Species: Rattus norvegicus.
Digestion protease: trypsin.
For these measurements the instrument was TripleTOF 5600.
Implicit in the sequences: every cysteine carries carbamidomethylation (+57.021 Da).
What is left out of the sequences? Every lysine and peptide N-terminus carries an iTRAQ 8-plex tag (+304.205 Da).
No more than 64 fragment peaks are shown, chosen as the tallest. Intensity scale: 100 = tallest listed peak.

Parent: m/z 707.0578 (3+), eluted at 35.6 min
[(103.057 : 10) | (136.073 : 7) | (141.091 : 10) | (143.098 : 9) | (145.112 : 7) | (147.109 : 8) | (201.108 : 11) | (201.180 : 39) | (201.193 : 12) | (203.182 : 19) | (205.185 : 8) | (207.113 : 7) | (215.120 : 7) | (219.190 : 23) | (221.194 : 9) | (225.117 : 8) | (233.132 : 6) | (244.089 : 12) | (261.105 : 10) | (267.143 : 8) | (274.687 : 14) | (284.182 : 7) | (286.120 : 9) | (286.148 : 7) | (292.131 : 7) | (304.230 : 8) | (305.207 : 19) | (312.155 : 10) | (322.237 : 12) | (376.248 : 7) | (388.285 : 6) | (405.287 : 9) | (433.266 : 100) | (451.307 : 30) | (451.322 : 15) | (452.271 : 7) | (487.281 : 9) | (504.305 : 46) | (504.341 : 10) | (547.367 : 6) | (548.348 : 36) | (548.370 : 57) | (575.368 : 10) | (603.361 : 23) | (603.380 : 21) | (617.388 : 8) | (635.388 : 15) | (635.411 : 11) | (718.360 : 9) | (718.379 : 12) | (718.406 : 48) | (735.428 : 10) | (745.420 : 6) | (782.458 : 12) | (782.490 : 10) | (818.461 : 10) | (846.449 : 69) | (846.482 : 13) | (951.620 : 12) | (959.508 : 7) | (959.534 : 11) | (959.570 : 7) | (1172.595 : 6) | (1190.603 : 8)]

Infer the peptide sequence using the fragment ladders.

The precursor is at m/z 707.0578, its charge is 3+, and its neutral mass is 2118.152 Da.

In the y series, reading runs from the C-terminus and begins at water plus a proton (19.018):
y1 451.322: +432.304 = K(+304.21)
y2 548.370: +97.048 = P
y3 635.411: +87.041 = S
Subtract the last y ion from the whole peptide (MH+): 1483.75 = a gap of unknown composition

b ions in order from the N-terminus, measured from a proton (1.007):
b1 433.266: +432.259 = Q with the terminal +304.21
b2 504.305: +71.039 = A
b3 603.380: +99.075 = V
b4 718.406: +115.026 = D
b5 846.449: +128.043 = Q
b6 959.534: +113.085 = L/I
b? 1190.603: +231.069 = a gap consistent with A + C(+57.02)

Joining the ladders at b 1190.603 and y 635.411: 294.15 = perhaps F + F

Reading, N- to C-terminus: QAVDQL{231.069}{294.15}SPK (unresolved stretches are given as masses). L stands for leucine or isoleucine, which have the same mass.

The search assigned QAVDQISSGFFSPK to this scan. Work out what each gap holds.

- SSG: calculated 231.086, observed 231.069
- FF: calculated 294.137, observed 294.15
Whole peptide: calculated 2118.157 Da, measured 2118.152.

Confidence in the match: 0.99
Annotated peaks: y2 2+ at 274.687; b1 at 433.266; y1 at 451.322; b2-NH3 at 487.281; b2 at 504.305; y2 at 548.370; a3 at 575.368; b3 at 603.380; y3-H2O at 617.388; y3 at 635.411; b4 at 718.406; y4 at 782.458; a5 at 818.461; b5 at 846.449; b6 at 959.534; b9-H2O at 1172.595; b9 at 1190.603